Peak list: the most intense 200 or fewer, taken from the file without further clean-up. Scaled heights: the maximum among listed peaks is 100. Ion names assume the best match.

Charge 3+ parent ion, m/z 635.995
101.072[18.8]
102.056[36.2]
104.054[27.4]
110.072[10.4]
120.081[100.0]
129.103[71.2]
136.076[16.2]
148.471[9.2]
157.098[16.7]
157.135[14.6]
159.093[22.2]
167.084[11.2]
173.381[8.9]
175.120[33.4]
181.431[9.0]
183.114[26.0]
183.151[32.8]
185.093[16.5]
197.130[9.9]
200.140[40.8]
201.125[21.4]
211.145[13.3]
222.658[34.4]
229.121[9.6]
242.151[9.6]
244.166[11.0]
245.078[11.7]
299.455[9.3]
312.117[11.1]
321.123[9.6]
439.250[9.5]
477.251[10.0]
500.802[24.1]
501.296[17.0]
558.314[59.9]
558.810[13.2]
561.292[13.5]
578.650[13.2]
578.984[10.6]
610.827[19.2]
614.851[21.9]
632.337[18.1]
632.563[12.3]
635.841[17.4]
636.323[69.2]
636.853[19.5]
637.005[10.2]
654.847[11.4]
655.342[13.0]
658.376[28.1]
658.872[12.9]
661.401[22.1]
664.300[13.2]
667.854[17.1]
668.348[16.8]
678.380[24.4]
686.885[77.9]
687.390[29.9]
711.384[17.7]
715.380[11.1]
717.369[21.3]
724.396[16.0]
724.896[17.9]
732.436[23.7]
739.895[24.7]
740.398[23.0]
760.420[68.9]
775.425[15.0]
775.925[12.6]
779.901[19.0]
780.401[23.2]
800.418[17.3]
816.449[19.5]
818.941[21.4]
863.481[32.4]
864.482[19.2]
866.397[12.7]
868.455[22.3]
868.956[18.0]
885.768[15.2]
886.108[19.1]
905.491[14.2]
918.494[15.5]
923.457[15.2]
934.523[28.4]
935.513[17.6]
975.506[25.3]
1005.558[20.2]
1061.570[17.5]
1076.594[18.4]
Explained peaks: 175.120 (y1 +R) | 661.401 (y6) | 732.436 (y7 +A) | 863.481 (y8 +M) | 934.523 (y9 +A) | 1005.558 (y10 +A) | 1076.594 (y11 +A) | 654.847 (y13(2+) +TM) | 711.384 (y14(2+) +I) | 739.895 (y15(2+) +G) | 775.425 (y16(2+) +A) | 818.941 (y17(2+) +S) | 104.054 (imm. M) | 740.398 (y15(2+) isotope) | 775.925 (y16(2+) isotope) | 864.482 (y8 isotope)
Assignment: DGPSAGITMAAAMASALSKR (99%)
Theoretical neutral mass: 1904.9448 Da | Intensity explained: 18% | Backbone bonds with an ion: 12 of 19 | From protein: Lon protease (lon, A0A8S0WDQ5) | Position in protein: 673-692 | Precursor neutral mass: 1904.963 Da | Residues whose order the peaks leave open: D1-P3, T8-M9, S15-K19

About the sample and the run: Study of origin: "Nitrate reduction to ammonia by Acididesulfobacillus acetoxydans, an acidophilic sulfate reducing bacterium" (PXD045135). Material from Acididesulfobacillus acetoxydans was analysed. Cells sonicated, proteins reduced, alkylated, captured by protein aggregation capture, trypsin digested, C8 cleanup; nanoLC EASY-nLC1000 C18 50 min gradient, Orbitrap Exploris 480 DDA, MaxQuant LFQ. Conditions of this sample: strain: DSM 29876; material: cells; medium: anoxic basal medium with glycerol and yeast extract; time: mid-exponential phase; treatment: nitrate as electron acceptor (20 mM nitrate). Enzyme: trypsin. Mass spectrometer Orbitrap Exploris 480, fragmentation HCD.